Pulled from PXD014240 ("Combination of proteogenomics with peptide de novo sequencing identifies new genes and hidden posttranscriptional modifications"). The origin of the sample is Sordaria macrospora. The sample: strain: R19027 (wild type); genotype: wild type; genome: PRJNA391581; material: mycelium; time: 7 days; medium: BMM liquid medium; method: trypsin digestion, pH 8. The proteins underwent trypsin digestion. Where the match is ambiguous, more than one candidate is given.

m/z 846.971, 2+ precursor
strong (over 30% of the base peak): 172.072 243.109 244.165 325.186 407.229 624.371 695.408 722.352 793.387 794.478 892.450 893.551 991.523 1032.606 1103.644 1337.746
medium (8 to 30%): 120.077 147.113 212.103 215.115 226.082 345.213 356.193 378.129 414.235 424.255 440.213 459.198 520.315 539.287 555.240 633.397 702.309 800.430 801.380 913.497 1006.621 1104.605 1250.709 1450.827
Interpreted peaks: 147.113 = y1, 244.165 = y2, 407.229 = y3, 520.315 = y4, 633.397 = y5, 1032.606 = y9, 1103.644 = y10, 1250.709 = y11, 1337.746 = y12, 1450.827 = y13, 172.072 = b2, 243.109 = b3, 356.193 = b4, 226.082 = b3-NH3, 215.115 = a3
Likeliest peptide: NGAISFAGQTLLIYPK [high, 99%]
Modifications: none
Calculated mass: 1691.9247 Da
Bond coverage: 11 of 15
Species: Sordaria macrospora
Order taken from the database: N1-G2, G8-L11